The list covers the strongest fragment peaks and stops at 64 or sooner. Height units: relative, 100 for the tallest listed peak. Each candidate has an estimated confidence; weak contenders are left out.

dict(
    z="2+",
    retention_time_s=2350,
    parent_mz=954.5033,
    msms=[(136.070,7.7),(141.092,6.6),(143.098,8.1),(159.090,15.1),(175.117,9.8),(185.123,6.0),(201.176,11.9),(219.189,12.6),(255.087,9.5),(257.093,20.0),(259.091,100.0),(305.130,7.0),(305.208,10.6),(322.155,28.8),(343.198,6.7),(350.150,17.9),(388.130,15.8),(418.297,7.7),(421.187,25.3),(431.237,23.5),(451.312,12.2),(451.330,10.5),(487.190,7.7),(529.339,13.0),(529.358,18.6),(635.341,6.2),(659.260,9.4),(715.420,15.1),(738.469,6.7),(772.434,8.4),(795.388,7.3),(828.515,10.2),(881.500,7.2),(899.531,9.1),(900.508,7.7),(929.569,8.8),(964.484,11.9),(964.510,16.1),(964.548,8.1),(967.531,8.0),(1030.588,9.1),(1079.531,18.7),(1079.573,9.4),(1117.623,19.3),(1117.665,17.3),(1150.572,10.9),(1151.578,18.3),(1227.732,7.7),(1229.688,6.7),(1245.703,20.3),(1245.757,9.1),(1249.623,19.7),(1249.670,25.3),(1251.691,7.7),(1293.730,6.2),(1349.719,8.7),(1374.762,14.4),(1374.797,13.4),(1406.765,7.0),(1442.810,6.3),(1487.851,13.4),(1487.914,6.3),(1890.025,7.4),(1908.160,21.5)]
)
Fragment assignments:
322.16,a2
421.19,b3
1245.70,y12
1117.62,y11
350.15,b2
159.09,imm(W)
715.42,y7
529.34,y5
175.12,y1
1030.59,y10
Best hit: WYALEQSTTLADAGLIR
Match confidence: almost certain
PTMs: none
Calculated monoisotopic mass: 1906.9789 Da
Matched intensity: 20%
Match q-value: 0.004
Precursor neutral mass: 1906.992 Da

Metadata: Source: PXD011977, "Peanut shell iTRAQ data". The sample comes from Arachis hypogaea. Recorded for this sample: run type: fraction series; material: shell; extract: high-pH reversed-phase peptide fraction; itraq channels: mixed treatment conditions. Digestion of the proteins employed trypsin. The mass spectrometer used for acquisition was TripleTOF 5600.